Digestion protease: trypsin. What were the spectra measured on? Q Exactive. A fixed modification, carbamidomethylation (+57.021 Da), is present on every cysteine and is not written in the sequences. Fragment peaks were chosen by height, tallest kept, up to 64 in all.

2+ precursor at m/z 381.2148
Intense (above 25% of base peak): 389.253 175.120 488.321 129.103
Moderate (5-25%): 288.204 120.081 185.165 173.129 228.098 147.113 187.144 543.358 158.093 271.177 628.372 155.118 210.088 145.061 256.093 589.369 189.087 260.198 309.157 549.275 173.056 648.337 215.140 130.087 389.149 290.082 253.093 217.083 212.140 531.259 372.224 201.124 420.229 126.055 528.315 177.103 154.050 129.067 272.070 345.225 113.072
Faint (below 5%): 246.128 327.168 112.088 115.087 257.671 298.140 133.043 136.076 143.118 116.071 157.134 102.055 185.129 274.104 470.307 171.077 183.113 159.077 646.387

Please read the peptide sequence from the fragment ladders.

The neutral mass of the precursor (m/z 381.2148, 2+) is 760.415 Da.

In the y series, reading runs from the C-terminus and begins at water plus a proton (19.018):
y1 175.120: +156.102 = R
y2 288.204: +113.084 = L/I
y3 389.253: +101.049 = T
y4 488.321: +99.068 = V
y5 589.369: +101.048 = T
y6 646.387: +57.018 = G
Interval from the last y ion to the full peptide (MH+): 115.04 = D

The b ions, taken from the N-terminus, build up from a proton (1.007):
b2 173.056: +172.049 = tentatively D + G, order unknown
b3 274.104: +101.048 = T

This spectrum was matched to DGTVTLR, which has a computed mass of 760.408 Da. These steps cannot tell L from I.

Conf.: 0.90
Interpreted peaks:
R-NH3 immonium	112.088
a2	145.061
y1-NH3	158.093
int(GT)	159.077
b2	173.056
int(TV-CO)	173.129
y1	175.120
int(TV-H2O)	183.113
int(TL-CO)	187.144
int(TV)	201.124
int(TL)	215.140
b3-H2O	256.093
y2-NH3	271.177
b3	274.104
y2	288.204
y3-NH3	372.224
y3	389.253
y4-H2O	470.307
y4	488.321
y5	589.369
y6	646.387